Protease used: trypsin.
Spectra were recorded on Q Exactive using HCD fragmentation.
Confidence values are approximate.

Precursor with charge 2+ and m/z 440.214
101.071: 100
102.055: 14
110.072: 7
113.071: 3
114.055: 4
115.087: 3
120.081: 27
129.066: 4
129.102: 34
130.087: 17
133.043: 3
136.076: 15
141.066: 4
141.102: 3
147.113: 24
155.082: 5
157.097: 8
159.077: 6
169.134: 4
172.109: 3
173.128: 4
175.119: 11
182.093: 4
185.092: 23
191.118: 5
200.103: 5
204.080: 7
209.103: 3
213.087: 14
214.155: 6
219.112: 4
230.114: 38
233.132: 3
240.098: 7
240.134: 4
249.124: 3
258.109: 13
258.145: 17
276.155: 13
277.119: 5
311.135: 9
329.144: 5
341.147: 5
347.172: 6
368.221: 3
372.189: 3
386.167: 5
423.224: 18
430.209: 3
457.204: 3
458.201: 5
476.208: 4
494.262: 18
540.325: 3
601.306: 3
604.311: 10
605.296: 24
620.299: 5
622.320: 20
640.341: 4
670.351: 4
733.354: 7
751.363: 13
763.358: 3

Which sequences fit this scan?
[+57.0215]-AEQAFEK
Estimated probability: 85%
Alternative assignments: nothing close

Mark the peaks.
147.113: y(1), 276.155: y(2), 423.224: y(3), 494.262: y(4), 622.320: y(5), 751.363: y(6), 129.066: b(1), 258.109: b(2), 386.167: b(3), 457.204: b(4), 129.102: y(1)-H2O, 130.087: y(1)-NH3, 258.145: y(2)-H2O, 604.311: y(5)-H2O, 605.296: y(5)-NH3, 733.354: y(6)-H2O, 240.098: b(2)-H2O, 101.071: a(1), 230.114: a(2), 172.109: int QA-CO, 191.118: int AF-CO, 200.103: int QA, 219.112: int AF, 249.124: int FE-CO, 277.119: int FE, 311.135: int EQA-H2O, 329.144: int EQA, 347.172: int QAF, 102.055: immonium E, 120.081: immonium F

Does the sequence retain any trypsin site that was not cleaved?
None present.

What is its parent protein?
Uncharacterized protein (D9Q98_005815, A0A9D4TWF4), residues 69 to 75.

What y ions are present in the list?
y1, y2, y3, y4, y5 and y6.